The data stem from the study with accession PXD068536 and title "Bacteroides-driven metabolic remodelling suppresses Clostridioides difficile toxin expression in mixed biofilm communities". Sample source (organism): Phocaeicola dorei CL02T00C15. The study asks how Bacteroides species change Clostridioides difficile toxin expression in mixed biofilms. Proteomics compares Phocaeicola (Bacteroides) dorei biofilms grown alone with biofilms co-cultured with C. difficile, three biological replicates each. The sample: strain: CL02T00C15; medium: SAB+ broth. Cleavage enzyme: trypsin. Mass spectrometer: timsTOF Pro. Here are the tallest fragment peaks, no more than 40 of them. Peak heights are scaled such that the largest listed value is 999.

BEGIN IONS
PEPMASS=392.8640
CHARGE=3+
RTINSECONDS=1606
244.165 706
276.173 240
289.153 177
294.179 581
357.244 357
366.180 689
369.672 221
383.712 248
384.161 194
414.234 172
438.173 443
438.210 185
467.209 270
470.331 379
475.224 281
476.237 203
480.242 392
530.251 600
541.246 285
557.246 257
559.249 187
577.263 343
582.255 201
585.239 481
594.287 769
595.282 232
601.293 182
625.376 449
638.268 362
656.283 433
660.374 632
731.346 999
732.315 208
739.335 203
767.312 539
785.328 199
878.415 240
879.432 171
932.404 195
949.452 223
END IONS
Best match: VQAFHNGEFK (prob. 99%)
Mass error: -1.9 ppm | Cleavages seen: 6 of 9 | Protein: Alkyl hydroperoxide reductase C (ahpC, A0A5C6KXB7) | Location: 14-23 | Precursor neutral mass: 1175.570 Da
Peak annotations:
y2: 294.179
y4: 480.242
y5: 594.287
y6: 731.346
y6(2+): 366.180
y7: 878.415
y8: 949.452
y8(2+): 475.224
y2-H2O: 276.173
y5-NH3: 577.263
y9-H2O(2+): 530.251
HNGE internal: 438.173